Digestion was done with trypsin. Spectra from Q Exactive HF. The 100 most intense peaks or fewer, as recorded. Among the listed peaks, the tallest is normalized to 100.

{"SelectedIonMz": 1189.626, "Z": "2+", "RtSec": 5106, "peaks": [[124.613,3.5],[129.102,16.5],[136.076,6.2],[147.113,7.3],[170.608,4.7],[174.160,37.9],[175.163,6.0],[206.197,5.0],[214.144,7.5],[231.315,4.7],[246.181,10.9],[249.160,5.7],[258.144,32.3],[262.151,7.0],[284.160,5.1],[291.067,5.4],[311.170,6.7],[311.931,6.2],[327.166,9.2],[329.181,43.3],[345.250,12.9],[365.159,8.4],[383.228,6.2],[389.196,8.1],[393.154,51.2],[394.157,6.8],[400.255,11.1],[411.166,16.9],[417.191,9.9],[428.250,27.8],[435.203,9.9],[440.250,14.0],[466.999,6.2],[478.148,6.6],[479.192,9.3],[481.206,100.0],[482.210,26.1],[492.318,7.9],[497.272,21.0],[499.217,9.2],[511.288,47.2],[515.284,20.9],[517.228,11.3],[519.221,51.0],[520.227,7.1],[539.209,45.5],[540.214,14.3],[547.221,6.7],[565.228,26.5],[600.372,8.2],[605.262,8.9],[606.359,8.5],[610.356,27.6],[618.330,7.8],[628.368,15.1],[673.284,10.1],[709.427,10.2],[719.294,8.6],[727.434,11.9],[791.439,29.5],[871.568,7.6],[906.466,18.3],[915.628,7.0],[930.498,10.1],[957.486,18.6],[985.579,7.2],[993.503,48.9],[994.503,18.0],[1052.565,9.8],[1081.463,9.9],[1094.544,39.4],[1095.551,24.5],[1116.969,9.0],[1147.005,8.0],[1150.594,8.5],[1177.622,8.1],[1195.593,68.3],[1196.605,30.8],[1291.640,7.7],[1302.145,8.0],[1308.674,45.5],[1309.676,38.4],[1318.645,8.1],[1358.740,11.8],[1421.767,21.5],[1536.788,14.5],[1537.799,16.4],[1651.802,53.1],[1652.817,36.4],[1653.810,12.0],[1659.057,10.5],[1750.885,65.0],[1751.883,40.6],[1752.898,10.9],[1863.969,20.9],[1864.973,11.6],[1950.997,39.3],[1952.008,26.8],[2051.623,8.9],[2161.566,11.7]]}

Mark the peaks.
- y11, 1195.59
- y16, 1750.89
- y15, 1651.80
- y9, 993.50
- y12, 1308.67
- b4, 329.18
- y16 isotope, 1751.88
- y10, 1094.54
- y18, 1951.00
- y12 isotope, 1309.68
- y15 isotope, 1652.82
- b3, 258.14
- y11 isotope, 1196.61
- y7, 791.44
- b5, 428.25
- b7-H2O, 610.36
- y18 isotope, 1952.01
- y10 isotope, 1095.55
- y13, 1421.77
- b6-H2O, 497.27
- b6, 515.28
- y17, 1863.97
- b10, 957.49
- y8, 906.47
- y9 isotope, 994.50
- y1-H2O, 129.10
- y14 isotope, 1537.80
- b7, 628.37
- y14, 1536.79
- y3, 345.25
- y15 2nd isotope, 1653.81
- b8, 727.43
- y17 isotope, 1864.97
- a5, 400.26
- y16 2nd isotope, 1752.90
- y2, 246.18
- b8-H2O, 709.43
- b11-H2O, 1052.57
- y5, 606.36
- a7, 600.37
- y4, 492.32
- y12-NH3, 1291.64
- y1, 147.11
- b4-H2O, 311.17

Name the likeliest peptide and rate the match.
SGLAVSIVDDLLTTSDGQNFVVK (0.99)

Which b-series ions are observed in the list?
b3, b4, b5, b6, b7, b8 and b10.

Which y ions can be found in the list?
y1, y2, y3, y4, y5, y7, y8, y9, y10, y11, y12, y13, y14, y15, y16, y17 and y18.

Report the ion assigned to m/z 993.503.
m/z 993.503 corresponds to y9, i.e. the last 9 residues (SDGQNFVVK), charge 1+.

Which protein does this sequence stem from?
Uncharacterized protein (CAALFM_C209800CA, Q59YF6), residues 206 to 228.